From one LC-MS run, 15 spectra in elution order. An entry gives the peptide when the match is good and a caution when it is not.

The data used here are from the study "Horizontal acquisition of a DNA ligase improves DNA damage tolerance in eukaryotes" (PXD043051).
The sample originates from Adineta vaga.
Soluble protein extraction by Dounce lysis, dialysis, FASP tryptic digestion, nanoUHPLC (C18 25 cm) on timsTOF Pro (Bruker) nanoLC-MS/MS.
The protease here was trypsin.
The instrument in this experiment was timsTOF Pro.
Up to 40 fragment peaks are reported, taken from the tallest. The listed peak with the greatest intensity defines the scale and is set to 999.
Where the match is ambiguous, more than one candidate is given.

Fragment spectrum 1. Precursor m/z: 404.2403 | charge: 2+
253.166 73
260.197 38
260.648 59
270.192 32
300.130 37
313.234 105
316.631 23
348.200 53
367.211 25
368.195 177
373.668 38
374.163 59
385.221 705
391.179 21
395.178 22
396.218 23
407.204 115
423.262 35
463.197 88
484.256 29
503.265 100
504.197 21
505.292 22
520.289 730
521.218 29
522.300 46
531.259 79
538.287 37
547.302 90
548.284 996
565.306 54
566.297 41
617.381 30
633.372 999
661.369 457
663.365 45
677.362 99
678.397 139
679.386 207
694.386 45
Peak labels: -
Suggested sequence: not identified
Observed mass: 806.466 Da

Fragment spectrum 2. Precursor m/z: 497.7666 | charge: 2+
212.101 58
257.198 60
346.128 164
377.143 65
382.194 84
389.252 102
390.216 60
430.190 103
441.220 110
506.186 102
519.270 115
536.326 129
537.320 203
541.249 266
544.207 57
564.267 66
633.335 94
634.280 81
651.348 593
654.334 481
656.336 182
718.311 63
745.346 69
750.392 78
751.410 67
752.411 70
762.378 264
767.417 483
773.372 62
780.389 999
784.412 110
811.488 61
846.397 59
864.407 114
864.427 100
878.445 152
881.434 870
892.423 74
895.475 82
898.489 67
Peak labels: 257.198 [y2-H2O], 389.252 [y3], 390.216 [internal FNK], 441.220 [y7^2+], 506.186 [internal EDFN], 536.326 [y4], 633.335 [y5-H2O], 651.348 [y5], 762.378 [y6-H2O], 780.389 [y6], 864.407 [y7-NH3], 881.434 [y7]
Suggested sequence: LTEDFNKK
Assignment confidence: 0.95
Close rivals: none close
Formula: C44H71N11O15
Calculated mass: 993.5131 Da
Intensity explained: 50%
Cleavages seen: 5 of 7
Observed mass: 993.519 Da

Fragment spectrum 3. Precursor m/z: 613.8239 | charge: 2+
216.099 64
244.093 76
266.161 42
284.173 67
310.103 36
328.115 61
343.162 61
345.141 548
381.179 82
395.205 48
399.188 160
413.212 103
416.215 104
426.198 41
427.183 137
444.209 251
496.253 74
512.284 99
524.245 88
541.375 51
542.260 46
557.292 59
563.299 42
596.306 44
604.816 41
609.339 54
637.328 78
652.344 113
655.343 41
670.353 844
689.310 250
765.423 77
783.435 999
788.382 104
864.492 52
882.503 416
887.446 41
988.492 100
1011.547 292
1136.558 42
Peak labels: 216.099 [b2], 266.161 [y2-H2O], 284.173 [y2], 427.183 [y3-NH3], 444.209 [y3], 557.292 [y4], 563.299 [y9^2+], 604.816 [parent-H2O^2+], 652.344 [b6-H2O], 670.353 [b6], 765.423 [b7-H2O], 783.435 [b7], 1011.547 [y8]
Suggested sequence: TNNVLQIC(cam)HK
Assignment confidence: 0.50
Close rivals: something unlisted [0.50]
Observed mass: 1225.633 Da

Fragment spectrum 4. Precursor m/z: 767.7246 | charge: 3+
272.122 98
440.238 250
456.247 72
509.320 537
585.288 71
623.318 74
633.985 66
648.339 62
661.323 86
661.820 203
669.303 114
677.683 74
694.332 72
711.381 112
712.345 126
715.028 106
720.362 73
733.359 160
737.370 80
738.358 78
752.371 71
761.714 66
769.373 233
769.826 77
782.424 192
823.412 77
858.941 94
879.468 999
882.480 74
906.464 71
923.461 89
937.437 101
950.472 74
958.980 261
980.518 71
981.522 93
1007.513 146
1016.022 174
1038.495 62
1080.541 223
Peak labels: -
Suggested sequence: unknown
Observed mass: 2300.152 Da

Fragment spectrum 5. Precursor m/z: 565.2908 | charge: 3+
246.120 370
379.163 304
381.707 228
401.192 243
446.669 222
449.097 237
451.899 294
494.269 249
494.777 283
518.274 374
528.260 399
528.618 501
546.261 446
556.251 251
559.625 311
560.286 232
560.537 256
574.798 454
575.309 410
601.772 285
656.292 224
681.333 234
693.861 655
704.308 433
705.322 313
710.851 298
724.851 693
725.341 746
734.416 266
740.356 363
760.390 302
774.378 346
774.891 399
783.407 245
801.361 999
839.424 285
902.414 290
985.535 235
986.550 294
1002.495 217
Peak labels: 518.274 [a5], 528.260 [b5-H2O], 546.261 [b5], 559.625 [parent-NH3^3+], 574.798 [y9^2+], 693.861 [y11^2+], 724.851 [b12^2+], 740.356 [internal PIERDE], 774.378 [b13^2+], 783.407 [y13-NH3^2+], 985.535 [y8]
Suggested sequence: (pyro)-QPVTHYPIERDEVK
Assignment confidence: 0.75
Close rivals: something unlisted [0.25]
Observed mass: 1692.851 Da

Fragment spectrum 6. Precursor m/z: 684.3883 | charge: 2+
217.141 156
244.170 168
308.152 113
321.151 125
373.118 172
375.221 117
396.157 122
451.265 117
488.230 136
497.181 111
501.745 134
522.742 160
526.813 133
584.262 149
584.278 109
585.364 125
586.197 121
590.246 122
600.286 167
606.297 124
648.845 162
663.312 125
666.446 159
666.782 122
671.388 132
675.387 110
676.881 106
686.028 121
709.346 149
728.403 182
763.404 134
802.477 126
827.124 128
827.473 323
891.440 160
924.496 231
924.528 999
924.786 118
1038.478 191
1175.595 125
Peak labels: 526.813 [y10^2+], 671.388 [y6], 675.387 [parent-H2O^2+], 728.403 [y7], 827.473 [y8], 924.528 [y9]
Suggested sequence: DLSKPVGALNPTR
Assignment confidence: 0.90
Close rivals: none close
Formula: C59H102N18O19
Calculated mass: 1366.7569 Da
Intensity explained: 29%
Cleavages seen: 5 of 12
Observed mass: 1366.762 Da

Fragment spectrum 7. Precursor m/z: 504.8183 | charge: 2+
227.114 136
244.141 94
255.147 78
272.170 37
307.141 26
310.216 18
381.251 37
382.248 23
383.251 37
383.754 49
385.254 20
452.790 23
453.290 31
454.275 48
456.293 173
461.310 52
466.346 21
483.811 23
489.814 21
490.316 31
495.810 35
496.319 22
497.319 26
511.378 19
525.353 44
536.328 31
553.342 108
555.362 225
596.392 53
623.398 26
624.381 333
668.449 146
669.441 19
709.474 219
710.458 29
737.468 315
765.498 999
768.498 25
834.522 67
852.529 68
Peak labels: 255.147 [y2-NH3], 272.170 [y2], 381.251 [internal PAVI], 385.254 [y3], 454.275 [b4], 495.810 [parent-H2O^2+], 555.362 [y5], 624.381 [b6], 709.474 [a7], 737.468 [b7], 834.522 [b8], 852.529 [y8]
Suggested sequence: RVTPAVIPR
Assignment confidence: 0.60
Close rivals: RVTPVAIPR [0.05]; something unlisted [0.35]
Two adjacent residues could be the other way round.
Observed mass: 1007.622 Da

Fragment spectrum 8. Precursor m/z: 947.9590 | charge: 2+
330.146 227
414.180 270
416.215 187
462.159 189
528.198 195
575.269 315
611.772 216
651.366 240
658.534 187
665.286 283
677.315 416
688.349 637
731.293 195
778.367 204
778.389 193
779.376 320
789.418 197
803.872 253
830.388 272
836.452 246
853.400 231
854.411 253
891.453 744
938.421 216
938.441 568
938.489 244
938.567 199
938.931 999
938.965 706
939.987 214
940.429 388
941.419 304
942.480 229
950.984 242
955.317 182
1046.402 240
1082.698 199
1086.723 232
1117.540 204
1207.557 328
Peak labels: 575.269 [b5], 665.286 [y5], 688.349 [b6], 778.367 [y6], 891.453 [y7], 1117.540 [b10], 1207.557 [y10]
Suggested sequence: KTESELSNDIIC(cam)LC(cam)GR
Assignment confidence: 0.90
Close rivals: none close
Formula: C76H131N23O29S2
Calculated mass: 1893.8924 Da
Intensity explained: 22%
Cleavages seen: 5 of 15
Observed mass: 1893.903 Da

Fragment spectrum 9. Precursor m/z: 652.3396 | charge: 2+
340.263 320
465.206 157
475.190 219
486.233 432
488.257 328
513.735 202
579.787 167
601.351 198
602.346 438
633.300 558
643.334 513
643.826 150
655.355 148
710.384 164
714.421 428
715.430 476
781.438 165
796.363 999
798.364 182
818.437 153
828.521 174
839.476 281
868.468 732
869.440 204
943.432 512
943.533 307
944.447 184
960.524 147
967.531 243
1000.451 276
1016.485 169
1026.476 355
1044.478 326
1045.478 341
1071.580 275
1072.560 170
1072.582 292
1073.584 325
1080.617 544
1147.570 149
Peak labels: 486.233 [b4], 513.735 [b8-H2O^2+], 633.300 [b5], 643.334 [parent-H2O^2+], 643.826 [parent-NH3^2+], 796.363 [b6], 818.437 [y6], 943.432 [b7], 1016.485 [a8], 1026.476 [b8-H2O], 1044.478 [b8], 1045.478 [b8 iso1], 1147.570 [y9]
Suggested sequence: RVDDFYFTIK
Assignment confidence: 0.90
Close rivals: none close
Formula: C62H90N14O17
Calculated mass: 1302.6608 Da
Intensity explained: 39%
Cleavages seen: 6 of 9
Observed mass: 1302.665 Da
Likely interfering peptide: MVEDIILQNAR, charge 2, m/z 651.35; its peaks: 475.190 [b4], 488.257 [y4], 714.421 [y6], 1071.580 [y9]

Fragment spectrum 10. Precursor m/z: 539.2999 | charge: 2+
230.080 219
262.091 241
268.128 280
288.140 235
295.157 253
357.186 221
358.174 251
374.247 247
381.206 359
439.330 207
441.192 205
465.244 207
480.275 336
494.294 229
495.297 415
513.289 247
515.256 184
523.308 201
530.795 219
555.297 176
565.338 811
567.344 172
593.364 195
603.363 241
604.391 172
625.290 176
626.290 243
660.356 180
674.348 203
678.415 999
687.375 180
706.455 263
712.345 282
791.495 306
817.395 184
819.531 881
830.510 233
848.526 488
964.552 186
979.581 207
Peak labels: 230.080 [b2], 494.294 [y4], 530.795 [parent-NH3^2+], 565.338 [y5], 678.415 [y6], 791.495 [y7], 830.510 [y8-H2O], 848.526 [y8]
Suggested sequence: NDGLLAFSLK
Assignment confidence: 0.90
Close rivals: none close
Formula: C49H80N12O15
Calculated mass: 1076.5866 Da
Intensity explained: 30%
Cleavages seen: 5 of 9
Observed mass: 1076.585 Da

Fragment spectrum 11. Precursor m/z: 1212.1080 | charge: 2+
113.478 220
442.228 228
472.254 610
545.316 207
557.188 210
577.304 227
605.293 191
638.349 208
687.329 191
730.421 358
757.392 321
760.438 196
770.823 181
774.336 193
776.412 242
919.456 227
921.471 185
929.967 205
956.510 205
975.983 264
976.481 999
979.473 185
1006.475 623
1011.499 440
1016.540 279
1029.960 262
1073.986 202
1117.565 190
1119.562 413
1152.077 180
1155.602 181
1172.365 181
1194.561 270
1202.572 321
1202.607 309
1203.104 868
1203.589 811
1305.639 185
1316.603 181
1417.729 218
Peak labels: -
Suggested sequence: no reliable match
Observed mass: 2422.201 Da

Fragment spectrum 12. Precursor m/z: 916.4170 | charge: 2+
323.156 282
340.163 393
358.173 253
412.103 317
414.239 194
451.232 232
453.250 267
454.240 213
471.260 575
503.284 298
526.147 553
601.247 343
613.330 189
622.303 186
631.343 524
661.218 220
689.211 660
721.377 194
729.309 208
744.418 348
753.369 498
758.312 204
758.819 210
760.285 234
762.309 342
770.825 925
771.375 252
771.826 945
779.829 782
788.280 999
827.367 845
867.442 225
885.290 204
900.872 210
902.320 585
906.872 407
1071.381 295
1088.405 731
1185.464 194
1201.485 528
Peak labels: -
Suggested sequence: no confident match
Observed mass: 1830.819 Da

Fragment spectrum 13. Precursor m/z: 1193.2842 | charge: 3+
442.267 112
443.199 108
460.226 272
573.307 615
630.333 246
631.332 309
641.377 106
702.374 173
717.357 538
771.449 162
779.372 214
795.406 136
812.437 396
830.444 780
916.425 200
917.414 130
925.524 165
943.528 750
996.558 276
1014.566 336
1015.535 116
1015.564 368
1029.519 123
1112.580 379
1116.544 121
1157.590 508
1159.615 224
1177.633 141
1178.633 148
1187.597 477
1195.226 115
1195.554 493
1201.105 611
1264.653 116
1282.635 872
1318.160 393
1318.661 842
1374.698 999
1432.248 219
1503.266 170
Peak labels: 443.199 [internal HGFT], 830.444 [y7], 925.524 [y8-H2O], 943.528 [y8], 996.558 [y9-H2O], 1014.566 [y9], 1015.564 [y9 iso1], 1187.597 [parent-NH3^3+], 1282.635 [b21^2+], 1318.160 [b22^2+], 1318.661 [y22^2+], 1374.698 [b23^2+]
Suggested sequence: (ac)-RAIAIFDILM(ox)LYGWNLDHYLSAIHGFTIQK
Assignment confidence: 0.60
Close rivals: something unlisted [0.40]
Observed mass: 3576.831 Da

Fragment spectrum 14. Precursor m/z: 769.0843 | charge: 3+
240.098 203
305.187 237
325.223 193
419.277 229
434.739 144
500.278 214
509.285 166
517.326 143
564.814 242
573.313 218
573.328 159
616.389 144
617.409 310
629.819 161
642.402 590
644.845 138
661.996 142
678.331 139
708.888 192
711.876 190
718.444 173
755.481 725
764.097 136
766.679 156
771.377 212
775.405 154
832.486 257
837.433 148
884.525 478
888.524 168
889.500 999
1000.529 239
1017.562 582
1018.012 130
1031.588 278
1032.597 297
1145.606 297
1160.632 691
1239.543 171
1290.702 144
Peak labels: -
Suggested sequence: no peptide assigned
Observed mass: 2304.231 Da

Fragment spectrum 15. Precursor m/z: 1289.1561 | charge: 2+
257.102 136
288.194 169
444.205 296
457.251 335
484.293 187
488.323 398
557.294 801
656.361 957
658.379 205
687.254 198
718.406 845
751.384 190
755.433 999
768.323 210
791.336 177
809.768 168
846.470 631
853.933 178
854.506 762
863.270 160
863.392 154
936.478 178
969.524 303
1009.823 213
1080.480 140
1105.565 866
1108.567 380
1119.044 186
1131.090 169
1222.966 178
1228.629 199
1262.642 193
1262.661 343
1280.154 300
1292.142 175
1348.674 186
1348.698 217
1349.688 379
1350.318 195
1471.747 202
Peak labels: -
Suggested sequence: unidentified
Observed mass: 2576.298 Da